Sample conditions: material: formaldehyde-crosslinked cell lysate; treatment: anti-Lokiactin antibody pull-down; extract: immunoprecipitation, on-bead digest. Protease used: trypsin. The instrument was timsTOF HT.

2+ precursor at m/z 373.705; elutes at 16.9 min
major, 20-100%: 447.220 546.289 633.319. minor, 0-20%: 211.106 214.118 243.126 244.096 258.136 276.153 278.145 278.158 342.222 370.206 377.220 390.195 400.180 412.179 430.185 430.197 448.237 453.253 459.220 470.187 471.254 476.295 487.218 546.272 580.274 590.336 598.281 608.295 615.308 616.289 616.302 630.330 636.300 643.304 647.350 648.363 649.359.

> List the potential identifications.
LSVGNEK (confidence 0.99)

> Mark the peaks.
{"276.153": "y2", "390.195": "y3", "400.180": "internal VGNE", "430.197": "y4-NH3", "447.220": "y4", "453.253": "b5-H2O", "471.254": "b5", "546.289": "y5", "615.308": "y6-H2O", "616.289": "y6-NH3", "633.319": "y6"}

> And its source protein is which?
Elongation factor 2 (NEF87_001175, A0ABY6HN09), residues 141 to 147.

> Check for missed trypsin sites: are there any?
Missed cleavages: none.

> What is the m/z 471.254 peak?
That peak, m/z 471.254, is b5: the first 5 residues (LSVGN), charge 1+.